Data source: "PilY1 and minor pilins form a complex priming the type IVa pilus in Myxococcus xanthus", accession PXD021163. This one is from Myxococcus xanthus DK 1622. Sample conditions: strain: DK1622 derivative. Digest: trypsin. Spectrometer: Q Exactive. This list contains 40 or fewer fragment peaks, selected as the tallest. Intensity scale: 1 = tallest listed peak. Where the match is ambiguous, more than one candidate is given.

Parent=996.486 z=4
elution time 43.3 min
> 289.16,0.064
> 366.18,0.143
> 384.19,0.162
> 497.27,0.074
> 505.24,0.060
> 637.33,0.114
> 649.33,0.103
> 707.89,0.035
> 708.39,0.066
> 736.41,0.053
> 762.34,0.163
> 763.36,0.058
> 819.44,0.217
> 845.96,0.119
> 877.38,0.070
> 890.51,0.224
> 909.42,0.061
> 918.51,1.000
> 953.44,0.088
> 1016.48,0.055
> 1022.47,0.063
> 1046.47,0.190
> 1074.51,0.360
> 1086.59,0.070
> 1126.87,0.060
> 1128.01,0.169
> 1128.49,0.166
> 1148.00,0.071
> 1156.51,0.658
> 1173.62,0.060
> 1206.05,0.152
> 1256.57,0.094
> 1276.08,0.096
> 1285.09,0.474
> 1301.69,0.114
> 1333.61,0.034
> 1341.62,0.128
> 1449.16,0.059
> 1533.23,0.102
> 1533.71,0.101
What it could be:
#1 RYLTDLGVPASQLGTVGYGETRPVNSASSEDAWSENR (0.90)
Calculated mass: 3981.9093 Da
Matched intensity: 84%
Source protein: OmpA family protein (MXAN_5152, Q1D218)
Observed mass: 3981.915 Da
Peak identities: 918.51 (b8), 1156.51 (y21^2), 1285.09 (y24^2), 1074.51 (b31^3), 890.51 (a8), 819.44 (b7), 1046.47 (y19^2), 1128.01 (y20^2), 762.34 (y6), 384.19 (int(PASQ)), 1206.05 (y22^2), 1341.62 (y25^2), 1301.69 (b12), 649.33 (b5), 1533.23 (y29^2), 1276.08 (y24-H2O^2), 1256.57 (y23^2), 953.44 (y17^2), 497.27 (int(PASQL)), 1148.00 (y21-NH3^2), 1086.59 (b10), 877.38 (y7), 289.16 (y2), 1022.47 (y29^3), 505.24 (y4), 1173.62 (b11), 1449.16 (y27^2), 736.41 (b14^2), 707.89 (b13^2)